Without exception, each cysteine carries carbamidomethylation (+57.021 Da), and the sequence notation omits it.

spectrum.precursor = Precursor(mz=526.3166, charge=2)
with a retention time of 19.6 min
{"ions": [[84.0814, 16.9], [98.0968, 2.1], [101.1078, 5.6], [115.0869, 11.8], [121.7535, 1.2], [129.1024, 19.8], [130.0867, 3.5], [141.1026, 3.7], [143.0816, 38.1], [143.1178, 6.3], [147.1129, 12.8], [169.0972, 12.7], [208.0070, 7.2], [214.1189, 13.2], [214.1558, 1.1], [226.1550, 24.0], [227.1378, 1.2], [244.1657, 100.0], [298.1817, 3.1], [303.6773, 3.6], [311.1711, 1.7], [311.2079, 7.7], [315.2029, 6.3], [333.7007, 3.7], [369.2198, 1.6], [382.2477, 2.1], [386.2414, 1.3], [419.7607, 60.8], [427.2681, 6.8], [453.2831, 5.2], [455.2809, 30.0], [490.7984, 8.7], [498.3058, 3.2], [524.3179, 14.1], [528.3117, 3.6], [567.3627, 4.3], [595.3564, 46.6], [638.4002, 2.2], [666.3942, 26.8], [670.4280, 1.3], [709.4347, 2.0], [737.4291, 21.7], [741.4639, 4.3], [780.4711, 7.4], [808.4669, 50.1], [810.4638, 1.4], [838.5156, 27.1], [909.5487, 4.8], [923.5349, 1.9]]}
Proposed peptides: {"AAAAPRKPAAK": "medium, 75%", "AAAAPRKAPAK": "very low, 10%", "AAAPARKPAAK": "very low, 5%"}
The peaks leave doubt about the order of one residue pair.
Measured neutral mass: 1050.619 Da
Identified fragments under the best match: {"115.0869": "a2", "129.1024": "y1-H2O", "130.0867": "y1-NH3", "143.0816": "b2", "147.1129": "y1", "214.1189": "b3", "333.7007": "b7++", "369.2198": "y4-NH3", "386.2414": "y4", "419.7607": "y8++", "455.2809": "y9++", "490.7984": "y10++", "638.4002": "a7", "666.3942": "b7", "670.4280": "y6", "838.5156": "y8", "909.5487": "y9"}

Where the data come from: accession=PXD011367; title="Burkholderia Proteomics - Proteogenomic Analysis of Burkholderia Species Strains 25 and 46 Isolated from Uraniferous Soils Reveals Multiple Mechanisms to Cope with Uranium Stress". Sample origin: Burkholderia sp. H5.7(2011). Experimental condition: strain: SRS-46; genome: SAMN08567954; material: cells; treatment: uranyl nitrate; dose: 1000 µM uranium; time: 1 day; medium: 4 M medium with 0.04% yeast extract. Digestion: trypsin. Measurements were performed with Q Exactive as the instrument.